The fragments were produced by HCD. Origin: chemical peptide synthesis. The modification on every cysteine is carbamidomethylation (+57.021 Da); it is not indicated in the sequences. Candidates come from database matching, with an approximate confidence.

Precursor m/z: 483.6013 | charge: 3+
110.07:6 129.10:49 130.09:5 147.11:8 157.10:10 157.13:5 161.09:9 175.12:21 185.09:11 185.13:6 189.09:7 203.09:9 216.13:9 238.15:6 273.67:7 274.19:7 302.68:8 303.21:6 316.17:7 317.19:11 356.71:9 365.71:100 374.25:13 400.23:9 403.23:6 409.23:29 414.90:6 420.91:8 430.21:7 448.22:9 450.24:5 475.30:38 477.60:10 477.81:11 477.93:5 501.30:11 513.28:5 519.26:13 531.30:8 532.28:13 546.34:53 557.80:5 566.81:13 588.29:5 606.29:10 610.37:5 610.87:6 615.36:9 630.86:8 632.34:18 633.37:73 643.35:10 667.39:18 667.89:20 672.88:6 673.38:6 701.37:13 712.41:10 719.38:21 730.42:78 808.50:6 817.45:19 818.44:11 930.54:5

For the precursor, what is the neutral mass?
A neutral mass of 1447.782 Da follows from (m/z − 1.00728) × 3.

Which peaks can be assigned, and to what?
y1+ +R = 175.12, y2+ +K = 303.21, y3+ +A = 374.25, y4+ +T = 475.30, y4++ = 238.15, y5+ +A = 546.34, y5++ = 273.67, y6+ +S = 633.37, y7+ +P = 730.42, y7++ = 365.71, y8+ +S = 817.45, y8++ = 409.23, y9+ +L = 930.54, y11++ +MA = 566.81, y12++ +K = 630.86, y12+++ = 420.91, b2+ +TS = 189.09, b4+ +KM = 448.22, b5+ +A = 519.26, b6+ +L = 632.34, b7+ +S = 719.38, y6-H2O+ = 615.36, y7-H2O+ = 712.41, y7-H2O++ = 356.71, y8-H2O++ = 400.23, y11-H2O++ = 557.80, b4-H2O+ = 430.21, b7-H2O+ = 701.37, a2+ = 161.09, precursor-H2O+++ = 477.60, precursor-NH3+++ = 477.93, int(SP-CO) = 157.10, int(AL-CO) = 157.13, int(SP) = 185.09, int(AL) = 185.13, int(MA) = 203.09, int(SK) = 216.13, int(MAL) = 316.17

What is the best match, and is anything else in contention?
TSKMALSPSATAKR, 99%